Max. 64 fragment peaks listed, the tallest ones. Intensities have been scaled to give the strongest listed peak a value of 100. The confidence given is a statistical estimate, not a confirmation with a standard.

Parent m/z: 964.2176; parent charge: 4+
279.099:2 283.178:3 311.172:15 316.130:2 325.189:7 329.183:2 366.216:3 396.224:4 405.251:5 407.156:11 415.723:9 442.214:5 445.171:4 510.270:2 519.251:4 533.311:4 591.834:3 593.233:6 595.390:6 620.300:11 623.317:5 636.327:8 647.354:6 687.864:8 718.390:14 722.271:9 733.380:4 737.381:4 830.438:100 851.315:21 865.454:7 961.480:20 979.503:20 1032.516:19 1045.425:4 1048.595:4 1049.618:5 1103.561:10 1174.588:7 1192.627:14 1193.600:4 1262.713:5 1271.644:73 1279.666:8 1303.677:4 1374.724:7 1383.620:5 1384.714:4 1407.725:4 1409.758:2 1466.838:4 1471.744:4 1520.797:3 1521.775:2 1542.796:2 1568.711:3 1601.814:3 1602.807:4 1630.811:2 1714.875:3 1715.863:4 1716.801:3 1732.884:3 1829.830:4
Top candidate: YDQWEEPPPLGANAFNPLNASASLPAAAMPITTADGR (99%)
Molecular formula: C171H257N45O55S; Calculated mass: 3852.8417 Da; Error: -0.1 ppm; Explained intensity: 70%; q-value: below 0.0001; Source protein: Nuclear receptor corepressor 2 (Ncor2, Q9WU42); Protein positions: 2308-2344; Observed mass: 3852.841 Da; Order taken from the database: Y1-D2, P9-A12, N13-A14, F15-N16, P17-S21, T33-R37
Explained peaks: b2 = 279.10, internal-PAAA = 311.17, internal-WE = 316.13, internal-NPL = 325.19, internal-PLNA = 396.22, internal-PPPL = 405.25, b3 = 407.16, y8^2 = 415.72, internal-PAAAM = 442.21, internal-WEE = 445.17, y5 = 519.25, internal-PPPLGA = 533.31, b4 = 593.23, y6 = 620.30, y13^2 = 636.33, b5 = 722.27, y7 = 733.38, y8 = 830.44, b6 = 851.32, y9 = 961.48, y10 = 1032.52, b8 = 1045.43, y11 = 1103.56, y12 = 1174.59, y13 = 1271.64, b12 = 1383.62, y14 = 1384.71, y15 = 1471.74, y16 = 1542.80, b14 = 1568.71, y34-NH3^2 = 1715.86, b16 = 1829.83

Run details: The sample analysed here came from Mus musculus. Sample details: material: nuclear extract; extract: GFP-trap immunoprecipitate. Protease used: trypsin. Instrument used: Q Exactive HF-X. Fragmentation used: HCD.